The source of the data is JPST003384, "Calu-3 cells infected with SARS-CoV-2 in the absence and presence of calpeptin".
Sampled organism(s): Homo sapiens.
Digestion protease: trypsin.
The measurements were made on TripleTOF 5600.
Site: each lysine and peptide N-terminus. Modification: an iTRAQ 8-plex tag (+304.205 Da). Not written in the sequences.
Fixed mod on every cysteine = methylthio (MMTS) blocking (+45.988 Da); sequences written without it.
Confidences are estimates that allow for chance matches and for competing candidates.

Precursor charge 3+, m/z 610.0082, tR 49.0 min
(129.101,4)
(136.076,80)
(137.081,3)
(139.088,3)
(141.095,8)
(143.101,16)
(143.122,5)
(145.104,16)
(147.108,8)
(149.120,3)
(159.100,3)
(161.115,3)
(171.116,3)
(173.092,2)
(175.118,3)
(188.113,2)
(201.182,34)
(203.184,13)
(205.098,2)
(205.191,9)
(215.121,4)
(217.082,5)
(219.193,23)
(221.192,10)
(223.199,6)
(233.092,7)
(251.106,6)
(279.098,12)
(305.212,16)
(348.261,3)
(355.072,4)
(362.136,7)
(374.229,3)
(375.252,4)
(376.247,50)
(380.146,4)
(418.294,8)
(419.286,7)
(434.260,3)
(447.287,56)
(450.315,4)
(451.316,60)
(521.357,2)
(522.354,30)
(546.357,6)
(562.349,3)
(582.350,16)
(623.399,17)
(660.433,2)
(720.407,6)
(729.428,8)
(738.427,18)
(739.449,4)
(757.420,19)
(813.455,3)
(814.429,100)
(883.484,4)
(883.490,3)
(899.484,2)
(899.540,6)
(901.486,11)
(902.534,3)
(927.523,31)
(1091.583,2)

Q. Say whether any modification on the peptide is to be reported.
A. No modifications to list.

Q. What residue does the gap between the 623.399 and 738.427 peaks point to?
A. The gap equals 115.028 and corresponds to aspartate (D), which has a residue mass of 115.027.

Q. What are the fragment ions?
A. 451.316 y1 +K, 522.354 y2 +A, 623.399 y3 +T, 738.427 y4 +D, 901.486 y5 +Y, 376.247 b1 +A, 447.287 b2 +A, 757.420 b4 +YF, 814.429 b5 +G, 927.523 b6 +I, 720.407 y4-H2O, 883.484 y5-H2O, 348.261 a1, 419.286 a2, 582.350 a3, 173.092 internal TA, 205.098 internal FG, 217.082 internal DT, 279.098 internal YD, 362.136 internal YDT-H2O, 380.146 internal YDT, 136.076 imm Y, 305.212 tag ion, 137.081 imm Y 13C

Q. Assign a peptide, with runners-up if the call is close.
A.
- AAYFGIYDTAK	very strong, 99%

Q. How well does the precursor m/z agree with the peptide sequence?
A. Theoretical m/z = 610.0082, thus error = 0.0 ppm.

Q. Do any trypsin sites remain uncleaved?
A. No site was missed.